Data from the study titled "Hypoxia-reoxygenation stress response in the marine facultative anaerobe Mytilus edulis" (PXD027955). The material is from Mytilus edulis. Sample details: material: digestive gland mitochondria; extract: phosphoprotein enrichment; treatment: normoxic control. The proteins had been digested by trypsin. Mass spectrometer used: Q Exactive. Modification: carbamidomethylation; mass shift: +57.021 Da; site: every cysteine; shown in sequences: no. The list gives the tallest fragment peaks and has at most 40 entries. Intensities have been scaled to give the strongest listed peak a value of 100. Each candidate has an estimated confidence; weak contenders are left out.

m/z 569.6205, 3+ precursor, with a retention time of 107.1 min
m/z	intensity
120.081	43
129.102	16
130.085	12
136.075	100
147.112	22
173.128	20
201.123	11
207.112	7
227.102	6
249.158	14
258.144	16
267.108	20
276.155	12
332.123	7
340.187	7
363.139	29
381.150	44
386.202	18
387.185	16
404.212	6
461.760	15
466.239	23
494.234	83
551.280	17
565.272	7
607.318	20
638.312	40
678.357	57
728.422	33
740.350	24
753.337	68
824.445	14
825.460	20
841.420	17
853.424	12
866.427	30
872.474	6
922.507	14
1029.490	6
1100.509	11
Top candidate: HENIIAYIDSFQEK, 0.99
Modified residues: none | Chemical formula: C77H115N19O25 | Monoisotopic mass: 1705.8312 Da | Precursor error: +5.0 ppm | Explained intensity: 76% | Order not fixed by the main ion series: H1-E2
Peak annotations: 120.081 -> imm. F, 129.102 -> y1-H2O, 130.085 -> y1-NH3, 136.075 -> imm. Y, 147.112 -> y1, 258.144 -> y2-H2O, 267.108 -> b2, 276.155 -> y2, 363.139 -> b3-H2O, 381.150 -> b3, 386.202 -> y3-H2O, 387.185 -> y3-NH3, 404.212 -> y3, 466.239 -> a4, 494.234 -> b4, 551.280 -> y4, 607.318 -> b5, 638.312 -> y5, 678.357 -> b6, 753.337 -> y6, 841.420 -> b7, 866.427 -> y7, 1029.490 -> y8